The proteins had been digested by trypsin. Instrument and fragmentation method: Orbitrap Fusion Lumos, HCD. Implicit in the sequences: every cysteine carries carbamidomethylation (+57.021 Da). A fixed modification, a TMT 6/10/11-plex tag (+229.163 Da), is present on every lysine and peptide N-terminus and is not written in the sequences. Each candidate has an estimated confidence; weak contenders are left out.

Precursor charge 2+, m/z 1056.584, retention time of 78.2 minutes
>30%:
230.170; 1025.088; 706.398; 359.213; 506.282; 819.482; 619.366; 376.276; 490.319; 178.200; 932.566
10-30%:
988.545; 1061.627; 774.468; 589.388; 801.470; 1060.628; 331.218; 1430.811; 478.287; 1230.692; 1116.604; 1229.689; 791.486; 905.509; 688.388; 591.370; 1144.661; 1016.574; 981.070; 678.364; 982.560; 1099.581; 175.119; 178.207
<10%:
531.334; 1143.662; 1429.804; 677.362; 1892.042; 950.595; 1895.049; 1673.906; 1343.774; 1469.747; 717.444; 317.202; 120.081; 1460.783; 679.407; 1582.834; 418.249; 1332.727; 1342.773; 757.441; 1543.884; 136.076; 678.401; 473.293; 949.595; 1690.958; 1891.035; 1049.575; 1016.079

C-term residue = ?
K, that is, lysine.

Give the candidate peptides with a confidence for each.
EFLSLLQM[+15.9949]MGQVNK
Estimated probability: 98%

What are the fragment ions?
- 120.081: imm F
- 230.170: cleaved tag
- 331.218: a1
- 359.213: b1
- 376.276: y1
- 473.293: y2-NH3
- 478.287: a2
- 490.319: y2
- 506.282: b2
- 589.388: y3
- 591.370: a3
- 619.366: b3
- 678.401: a4
- 688.388: b4-H2O
- 706.398: b4
- 717.444: y4
- 757.441: y5-NH3
- 774.468: y5
- 791.486: a5
- 801.470: b5-H2O
- 819.482: b5
- 905.509: y6
- 932.566: b6
- 988.545: y7-CH4SO
- 1060.628: b7
- 1061.627: b7 isotope
- 1116.604: y8-CH4SO
- 1143.662: b8-CH4SO
- 1144.661: b8-CH4SO isotope
- 1229.689: y9-CH4SO
- 1230.692: y9-CH4SO isotope
- 1342.773: y10-CH4SO
- 1343.774: y10-CH4SO isotope
- 1429.804: y11-CH4SO

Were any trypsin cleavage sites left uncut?
No, none.

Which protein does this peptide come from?
Cytochrome P450 2A12 (Cyp2a12, P56593), residues 196 to 209.